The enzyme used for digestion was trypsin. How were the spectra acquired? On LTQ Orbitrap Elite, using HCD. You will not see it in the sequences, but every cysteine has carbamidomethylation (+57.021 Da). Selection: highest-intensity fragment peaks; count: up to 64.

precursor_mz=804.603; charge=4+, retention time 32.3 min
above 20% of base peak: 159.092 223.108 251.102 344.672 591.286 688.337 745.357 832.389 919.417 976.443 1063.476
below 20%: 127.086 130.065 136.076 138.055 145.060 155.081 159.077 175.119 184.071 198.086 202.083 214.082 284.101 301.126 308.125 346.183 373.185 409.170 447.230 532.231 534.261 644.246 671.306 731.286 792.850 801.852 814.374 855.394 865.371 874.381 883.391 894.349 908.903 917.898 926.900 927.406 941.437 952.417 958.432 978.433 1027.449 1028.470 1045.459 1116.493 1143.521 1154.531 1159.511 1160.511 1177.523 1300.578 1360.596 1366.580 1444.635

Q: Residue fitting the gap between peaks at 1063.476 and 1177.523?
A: That is a gap of 114.047, so it matches asparagine (N) (residue mass 114.043).

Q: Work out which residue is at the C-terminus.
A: Arginine, symbol R.

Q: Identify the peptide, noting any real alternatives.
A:
- SYGTGSETESPRNPSSAGSWNSGSSGPGSTGNR (99%)

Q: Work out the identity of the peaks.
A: 223.108 a2; 688.337 y7; 745.357 y8; 832.389 y9; 159.092 Imm-W; 344.672 y7^2; 976.443 y11; 1063.476 y12; 919.417 y10; 251.102 b2; 591.286 y6; 447.230 y4; 534.261 y5; 1177.523 y13; 373.185 y8^2; 308.125 b3; 346.183 y3; 917.898 b19-H2O^2; 136.076 Imm-Y; 883.391 b18^2; 958.432 y11-H2O; 202.083 NS internal; 1366.580 b13; 927.406 b19^2 iso1; 874.381 b18-H2O^2; 175.119 y1; 1045.459 y12-H2O; 409.170 b4; 155.081 GP internal; 671.306 y7-NH3; 127.086 GP-CO internal; 159.077 GT internal; 145.060 GS internal; 894.349 b9-H2O; 926.900 b19^2; 1143.521 y24-H2O^2; 1159.511 y13-H2O; 184.071 NS-H2O internal; 814.374 y9-H2O

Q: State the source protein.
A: Fibrinogen alpha chain (FGA, P02671), residues 276 to 308.

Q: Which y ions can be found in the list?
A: y1, y3, y4, y5, y6, y7, y8, y9, y10, y11, y12 and y13.